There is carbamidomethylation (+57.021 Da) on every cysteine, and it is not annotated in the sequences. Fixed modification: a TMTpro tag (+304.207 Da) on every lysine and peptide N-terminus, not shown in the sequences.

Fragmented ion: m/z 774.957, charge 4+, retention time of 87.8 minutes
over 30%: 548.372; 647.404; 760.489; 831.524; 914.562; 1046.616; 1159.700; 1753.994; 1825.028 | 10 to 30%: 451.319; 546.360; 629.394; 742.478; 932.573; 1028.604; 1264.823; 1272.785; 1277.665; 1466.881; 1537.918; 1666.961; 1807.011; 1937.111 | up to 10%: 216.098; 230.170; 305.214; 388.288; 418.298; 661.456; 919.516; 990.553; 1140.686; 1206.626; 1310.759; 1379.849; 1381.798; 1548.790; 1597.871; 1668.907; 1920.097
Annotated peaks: 216.098 internal TN | 305.214 cleaved tag | 418.298 b(1) | 451.319 y(1) | 546.360 b(2) | 548.372 y(2) | 629.394 b(3)-H2O | 647.404 b(3) | 661.456 y(3) | 742.478 b(4)-H2O | 760.489 b(4) | 831.524 b(5) | 914.562 b(6)-H2O | 932.573 b(6) | 1028.604 b(7)-H2O | 1046.616 b(7) | 1159.700 b(8) | 1264.823 y(6) | 1272.785 b(9) | 1379.849 y(7) | 1466.881 y(8) | 1537.918 y(9) | 1666.961 y(10) | 1753.994 y(11) | 1807.011 y(12)-H2O | 1825.028 y(12) | 1920.097 y(13)-H2O
ID: LQTLATNLLASEASDKGNLPK (0.99)
Mods: only the fixed ones | Intensity explained: 88% | Bonds covered: 18 of 20 | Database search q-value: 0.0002 | Source protein: WD repeat-containing protein 7 (Wdr7, Q9ERH3) | Location: 648-668 | Species: Rattus norvegicus | Precursor neutral mass: 3095.799 Da | Stretches of unproven order: K16-N18

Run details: Taxonomy: Rattus norvegicus. Recorded for this sample: material: hippocampus; time: young adult (8 weeks old at start); tmt mix: ethanol gavage and water gavage rats; fraction: 17. Protease: trypsin. Acquired on Q Exactive HF.